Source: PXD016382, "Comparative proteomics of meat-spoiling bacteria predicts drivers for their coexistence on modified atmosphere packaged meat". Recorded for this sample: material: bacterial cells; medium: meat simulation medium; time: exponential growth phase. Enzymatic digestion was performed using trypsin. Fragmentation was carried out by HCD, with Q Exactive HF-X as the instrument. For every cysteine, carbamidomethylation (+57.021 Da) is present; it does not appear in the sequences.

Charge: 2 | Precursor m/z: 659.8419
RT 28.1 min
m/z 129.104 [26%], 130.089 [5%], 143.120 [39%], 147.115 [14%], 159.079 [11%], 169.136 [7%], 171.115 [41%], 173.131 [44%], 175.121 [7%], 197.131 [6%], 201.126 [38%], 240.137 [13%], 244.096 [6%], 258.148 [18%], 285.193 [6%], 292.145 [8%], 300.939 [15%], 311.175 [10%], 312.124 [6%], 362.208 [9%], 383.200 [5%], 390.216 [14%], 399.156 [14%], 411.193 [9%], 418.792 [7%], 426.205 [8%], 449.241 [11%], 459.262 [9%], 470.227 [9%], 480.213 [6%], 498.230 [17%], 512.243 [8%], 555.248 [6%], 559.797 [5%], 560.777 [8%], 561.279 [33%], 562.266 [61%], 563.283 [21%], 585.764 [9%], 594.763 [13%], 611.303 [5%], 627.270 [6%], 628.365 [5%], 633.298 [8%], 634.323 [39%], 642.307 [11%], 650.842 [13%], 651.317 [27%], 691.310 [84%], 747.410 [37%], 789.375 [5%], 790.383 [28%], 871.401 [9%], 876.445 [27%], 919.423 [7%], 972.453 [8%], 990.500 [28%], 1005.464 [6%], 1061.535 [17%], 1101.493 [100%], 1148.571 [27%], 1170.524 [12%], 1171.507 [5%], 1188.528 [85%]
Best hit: VASANELANSSQK [99%]
Modified residues: none
Chemical formula: C53H91N17O22
Calculated mass: 1317.6525 Da
Intensity explained: 34%
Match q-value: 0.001
Protein's organism: Carnobacterium maltaromaticum
Precursor neutral mass: 1317.669 Da
Termini: one end was not made by the enzyme
Matched peaks:
147.12 y1
362.21 y3
449.24 y4
563.28 y5
634.32 y6
747.41 y7
876.45 y8
990.50 y9
1061.54 y10
1148.57 y11
171.12 b2
258.15 b3
129.10 y1-18
130.09 y1-17
240.14 b3-18
311.18 b4-18
426.21 b5-17
555.25 b6-17
143.12 a2
650.84 precursor-18(2+)